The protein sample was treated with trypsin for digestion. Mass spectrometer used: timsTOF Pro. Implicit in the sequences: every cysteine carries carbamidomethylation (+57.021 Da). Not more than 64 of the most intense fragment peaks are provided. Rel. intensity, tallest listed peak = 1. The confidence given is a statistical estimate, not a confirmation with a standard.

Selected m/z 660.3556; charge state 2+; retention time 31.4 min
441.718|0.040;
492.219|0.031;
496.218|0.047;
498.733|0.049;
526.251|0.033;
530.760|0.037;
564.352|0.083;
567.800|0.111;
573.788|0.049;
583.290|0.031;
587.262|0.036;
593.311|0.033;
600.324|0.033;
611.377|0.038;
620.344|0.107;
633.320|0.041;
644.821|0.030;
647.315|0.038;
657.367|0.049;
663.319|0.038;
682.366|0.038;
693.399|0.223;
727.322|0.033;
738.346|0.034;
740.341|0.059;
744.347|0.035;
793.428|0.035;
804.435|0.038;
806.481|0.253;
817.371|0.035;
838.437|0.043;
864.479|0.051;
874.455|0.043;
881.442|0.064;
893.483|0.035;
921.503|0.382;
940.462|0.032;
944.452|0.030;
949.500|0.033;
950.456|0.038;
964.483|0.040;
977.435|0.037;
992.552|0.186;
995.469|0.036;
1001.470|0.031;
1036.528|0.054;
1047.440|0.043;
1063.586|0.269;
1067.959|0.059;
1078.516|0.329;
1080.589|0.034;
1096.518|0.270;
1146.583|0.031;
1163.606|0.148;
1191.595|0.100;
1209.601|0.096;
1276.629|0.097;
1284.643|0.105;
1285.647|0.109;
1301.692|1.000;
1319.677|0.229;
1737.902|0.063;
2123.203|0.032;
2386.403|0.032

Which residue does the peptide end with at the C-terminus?
R, arginine.

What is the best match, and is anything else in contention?
QQAADLEYLLR - confident, 99%

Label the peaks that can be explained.
496.22 b5-H2O
564.35 y4
693.40 y5
738.35 b7-H2O
806.48 y6
921.50 y7
992.55 y8
1063.59 y9